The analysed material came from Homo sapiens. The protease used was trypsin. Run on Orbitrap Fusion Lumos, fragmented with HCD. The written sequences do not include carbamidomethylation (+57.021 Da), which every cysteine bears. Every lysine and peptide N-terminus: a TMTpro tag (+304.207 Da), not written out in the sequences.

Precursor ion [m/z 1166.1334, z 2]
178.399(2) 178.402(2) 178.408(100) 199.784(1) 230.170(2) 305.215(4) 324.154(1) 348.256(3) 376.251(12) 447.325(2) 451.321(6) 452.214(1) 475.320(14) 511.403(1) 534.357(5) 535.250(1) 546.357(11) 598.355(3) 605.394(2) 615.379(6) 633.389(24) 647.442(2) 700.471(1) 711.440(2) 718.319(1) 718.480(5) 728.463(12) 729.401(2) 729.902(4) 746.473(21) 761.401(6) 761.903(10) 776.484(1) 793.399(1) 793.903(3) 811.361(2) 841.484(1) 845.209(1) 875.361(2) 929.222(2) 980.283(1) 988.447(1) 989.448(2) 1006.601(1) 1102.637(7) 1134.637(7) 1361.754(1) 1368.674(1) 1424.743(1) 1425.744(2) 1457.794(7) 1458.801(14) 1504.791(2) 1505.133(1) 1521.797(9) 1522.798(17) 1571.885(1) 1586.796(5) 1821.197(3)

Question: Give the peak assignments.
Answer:
305.215,intact tag
324.154,internal PPE
348.256,a1
376.251,b1
447.325,a2
451.321,y1
452.214,internal PPEQ
475.320,b2
534.357,y2-CH4SO
546.357,b3
598.355,y2
605.394,a4
615.379,b4-H2O
633.389,b4
647.442,y3-CH4SO
711.440,y3
718.480,a5
728.463,b5-H2O
746.473,b5
761.401,y10-CH4SO^2+
761.903,y10-CH4SO^2+ isotope
776.484,y4-CH4SO
793.399,y10^2+
1424.743,y9-CH4SO
1521.797,y10-CH4SO

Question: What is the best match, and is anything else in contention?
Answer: {"AVASLPPEQM(ox)FELM(ox)K": "secure"}

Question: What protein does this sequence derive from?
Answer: Cleavage stimulation factor subunit 2 (CSTF2, P33240), residues 131 to 145; number of other genes with the same peptide: 1.

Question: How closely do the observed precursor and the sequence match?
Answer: Computed m/z 1166.1328, giving +0.5 ppm error.